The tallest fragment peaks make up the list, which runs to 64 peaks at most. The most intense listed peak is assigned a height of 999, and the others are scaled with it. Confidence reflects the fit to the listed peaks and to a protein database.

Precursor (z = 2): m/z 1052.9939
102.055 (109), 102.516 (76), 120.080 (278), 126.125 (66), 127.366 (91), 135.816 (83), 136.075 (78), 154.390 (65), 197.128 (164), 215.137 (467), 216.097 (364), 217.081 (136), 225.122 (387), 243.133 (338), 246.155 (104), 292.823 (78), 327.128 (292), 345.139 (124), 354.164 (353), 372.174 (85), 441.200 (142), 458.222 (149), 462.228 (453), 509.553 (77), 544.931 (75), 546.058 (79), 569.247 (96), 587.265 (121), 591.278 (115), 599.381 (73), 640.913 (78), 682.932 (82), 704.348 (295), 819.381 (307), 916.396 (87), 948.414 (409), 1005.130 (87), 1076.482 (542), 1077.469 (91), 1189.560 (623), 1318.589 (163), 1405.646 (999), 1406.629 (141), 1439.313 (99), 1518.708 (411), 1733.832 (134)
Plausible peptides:
1. ELESQISELQEDLESERA [0.99]
Mods: none
Formula: C86H141N23O38
Calculated monoisotopic mass: 2103.9808 Da
Precursor mass error: -3.6 ppm
Explained intensity: 80%
From protein: Myosin-9 (MYH9, P35579)
Residues: 1108-1125
Species: Homo sapiens
Termini: one end was not made by the enzyme
Order not shown by the fragments: E1-L2, S4-Q5, S15-E16, R17-A18
What each peak is:
102.06 → a1
215.14 → a2
216.10 → int(SQ)
217.08 → int(ES)
225.12 → b2-H2O
243.13 → b2
246.16 → y2
327.13 → int(ESQ-H2O)
345.14 → int(ESQ)
354.16 → b3-H2O
372.17 → b3
441.20 → b4-H2O
458.22 → int(LESQ)
462.23 → y4
569.25 → b5-H2O
587.27 → b5
591.28 → y5
704.35 → y6
819.38 → y7
948.41 → y8
1076.48 → y9
1189.56 → y10
1318.59 → y11
1405.65 → y12
1518.71 → y13
1733.83 → y15

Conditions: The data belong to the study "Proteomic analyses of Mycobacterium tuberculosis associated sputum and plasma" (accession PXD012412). The study's record names Mycobacterium tuberculosis and Homo sapiens. Proteomic survey of sputum and blood plasma from people with active tuberculosis, latent tuberculosis and healthy individuals, aiming to find biomarkers that distinguish infection outcomes. Experimental condition: extract: FASP tryptic digest. Protease: trypsin. Mass spectrometer: Q Exactive. Fragmentation method: HCD.